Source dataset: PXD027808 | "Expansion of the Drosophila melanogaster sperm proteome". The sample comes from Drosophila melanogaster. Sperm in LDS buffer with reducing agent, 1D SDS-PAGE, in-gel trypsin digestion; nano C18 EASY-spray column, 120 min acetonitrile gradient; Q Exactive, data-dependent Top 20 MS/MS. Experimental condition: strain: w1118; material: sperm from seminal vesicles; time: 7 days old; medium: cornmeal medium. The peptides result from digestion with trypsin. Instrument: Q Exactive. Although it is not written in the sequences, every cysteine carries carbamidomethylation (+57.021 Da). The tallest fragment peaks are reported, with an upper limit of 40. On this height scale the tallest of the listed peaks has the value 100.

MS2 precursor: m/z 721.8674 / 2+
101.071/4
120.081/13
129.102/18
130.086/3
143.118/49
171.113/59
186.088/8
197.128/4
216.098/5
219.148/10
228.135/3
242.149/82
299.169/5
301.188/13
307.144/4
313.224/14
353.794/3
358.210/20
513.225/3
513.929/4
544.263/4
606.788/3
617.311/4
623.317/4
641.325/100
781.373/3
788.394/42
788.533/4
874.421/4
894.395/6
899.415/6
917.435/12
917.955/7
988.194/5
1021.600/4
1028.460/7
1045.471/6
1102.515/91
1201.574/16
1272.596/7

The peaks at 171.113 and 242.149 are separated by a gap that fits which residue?
The gap comes to 71.036. The residue that fits is alanine (A), residue mass 71.037.

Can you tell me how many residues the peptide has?
Length: 15 residues.

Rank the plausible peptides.
AVAVGQEFPGEGPGK, secure, 99%

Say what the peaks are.
641.325 = y7, 1102.515 = y11, 242.149 = b3, 171.113 = b2, 143.118 = a2, 788.394 = y8, 358.210 = y4, 129.102 = y1-H2O, 1201.574 = y12, 120.081 = imm(F), 301.188 = y3, 917.435 = y9, 186.088 = int(GQ), 1028.460 = y10-NH3, 899.415 = y9-H2O, 101.071 = imm(Q), 623.317 = y7-H2O, 228.135 = int(AVG), 130.086 = y1-NH3

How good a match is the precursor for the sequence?
We calculate m/z 721.8673, so the error is +0.1 ppm.

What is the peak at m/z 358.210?
Peak m/z 358.210 -> y4: the last 4 residues (GPGK), charge 1+.

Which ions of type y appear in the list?
y3, y4, y7, y8, y9, y11 and y12.

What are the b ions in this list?
b2 and b3.